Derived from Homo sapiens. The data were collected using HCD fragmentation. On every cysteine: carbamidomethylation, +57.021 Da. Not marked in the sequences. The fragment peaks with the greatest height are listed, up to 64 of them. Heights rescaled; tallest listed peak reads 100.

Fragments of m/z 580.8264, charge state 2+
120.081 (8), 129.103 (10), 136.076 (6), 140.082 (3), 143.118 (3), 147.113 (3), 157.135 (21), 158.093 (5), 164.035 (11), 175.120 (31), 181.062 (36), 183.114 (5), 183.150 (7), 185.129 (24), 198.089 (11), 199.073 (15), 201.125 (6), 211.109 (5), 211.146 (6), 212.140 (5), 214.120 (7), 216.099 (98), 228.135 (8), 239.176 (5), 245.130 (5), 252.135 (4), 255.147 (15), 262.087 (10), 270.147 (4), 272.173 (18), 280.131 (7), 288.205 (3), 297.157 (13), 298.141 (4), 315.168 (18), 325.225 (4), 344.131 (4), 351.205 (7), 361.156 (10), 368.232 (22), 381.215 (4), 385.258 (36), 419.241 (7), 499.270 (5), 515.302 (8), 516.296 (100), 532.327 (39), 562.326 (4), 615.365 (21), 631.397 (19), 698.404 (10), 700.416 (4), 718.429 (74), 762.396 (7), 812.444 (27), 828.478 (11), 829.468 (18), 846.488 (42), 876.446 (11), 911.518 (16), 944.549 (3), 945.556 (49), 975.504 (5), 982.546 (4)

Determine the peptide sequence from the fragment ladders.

The uncharged mass of the precursor at m/z 580.8264 (2+) is 1159.638 Da.

y ions in order from the C-terminus, measured from water plus a proton (19.018):
y1 175.120: +156.102 = R
y2 288.205: +113.085 = L/I
y3 385.258: +97.053 = P
y4 532.327: +147.069 = F
y5 631.397: +99.070 = V
y6 718.429: +87.032 = S
y7 846.488: +128.059 = Q
y8 945.556: +99.068 = V
The gap from the last y ion to the whole peptide (MH+) is 215.09, which corresponds to maybe N + T, or Q + S; order not shown

Start at 1.007 (a proton) and follow the b series from the N-terminus:
b2 216.099: +215.092 = maybe N + T, or Q + S; order not shown
b3 315.168: +99.069 = V

Combined: [gap 215.092]VQSVFPLR. These steps give only the mass of each gap. Each L may be isoleucine.

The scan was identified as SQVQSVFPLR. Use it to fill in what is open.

The gap of 215.092 is SQ, calculated 215.091.
Peptide mass: 1159.635 Da (calculated).

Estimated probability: 0.99
Fragment matches:
175.120: y1
288.205: y2
385.258: y3
532.327: y4
631.397: y5
718.429: y6
846.488: y7
945.556: y8
216.099: b2
315.168: b3
158.093: y1-NH3
368.232: y3-NH3
515.302: y4-NH3
700.416: y6-H2O
351.205: y6-NH3++
828.478: y7-H2O
829.468: y7-NH3
198.089: b2-H2O
199.073: b2-NH3
297.157: b3-H2O
298.141: b3-NH3
183.150: int PL-CO
211.146: int PL
228.135: int QV
245.130: int FP
120.081: imm. F